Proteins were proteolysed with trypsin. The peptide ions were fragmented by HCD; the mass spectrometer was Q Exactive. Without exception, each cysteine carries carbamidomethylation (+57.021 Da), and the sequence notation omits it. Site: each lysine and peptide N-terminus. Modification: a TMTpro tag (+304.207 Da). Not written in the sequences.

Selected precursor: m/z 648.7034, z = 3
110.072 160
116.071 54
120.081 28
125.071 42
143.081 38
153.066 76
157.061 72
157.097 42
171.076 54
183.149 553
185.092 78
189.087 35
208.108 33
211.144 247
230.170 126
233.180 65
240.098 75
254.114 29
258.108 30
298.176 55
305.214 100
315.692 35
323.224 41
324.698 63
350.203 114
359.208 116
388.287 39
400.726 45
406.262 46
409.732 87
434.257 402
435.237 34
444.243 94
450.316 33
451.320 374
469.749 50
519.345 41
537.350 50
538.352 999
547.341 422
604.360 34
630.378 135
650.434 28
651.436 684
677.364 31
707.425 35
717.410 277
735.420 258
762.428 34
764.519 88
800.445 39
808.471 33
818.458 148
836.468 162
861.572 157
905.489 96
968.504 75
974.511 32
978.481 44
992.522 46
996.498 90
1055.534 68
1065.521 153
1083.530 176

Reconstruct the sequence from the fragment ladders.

The precursor at m/z 648.7034, charge 3+, has a neutral mass of 1943.088 Da.

In the y series, reading runs from the C-terminus and begins at water plus a proton (19.018):
y1 451.320: +432.302 = K(+304.21)
y2 538.352: +87.032 = S
y3 651.436: +113.084 = L/I
y4 764.519: +113.083 = L/I
y5 861.572: +97.053 = P
Gap from the last y ion to MH+: 1082.52 = a gap, not read here

Starting from a proton (1.007), the b series reads from the N-terminus:
b1 434.257: +433.250 = E with the terminal +304.21
b2 547.341: +113.084 = L/I
b4 735.420: +188.079 = a mass that would fit G + M, or S + T
b5 836.468: +101.048 = T
b6 996.498: +160.030 = C(+57.02)
b7 1083.530: +87.032 = S

These singly charged ions give only part of the sequence: EL[188.079 Da]TCSPLLSK. Any L could be I.

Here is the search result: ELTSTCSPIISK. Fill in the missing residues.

Gap 188.079 -> TS (188.080)
Whole peptide: calculated 1943.089 Da, measured 1943.088.

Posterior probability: 0.99
Peak identities: int SP-CO (157.097); int TS-H2O (171.076); int PI-CO (183.149); int SP (185.092); int TS (189.087); int PI (211.144); int SPI (298.176); cleaved tag (305.214); a1 (406.262); b1 (434.257); y1 (451.320); a2 (519.345); y2 (538.352); b2 (547.341); b3-H2O (630.378); y3 (651.436); a4 (707.425); b4-H2O (717.410); b4 (735.420); y4 (764.519); a5 (808.471); b5-H2O (818.458); b5 (836.468); y5 (861.572); a6 (968.504); b6-H2O (978.481); b6 (996.498); a7 (1055.534); b7-H2O (1065.521); b7 (1083.530)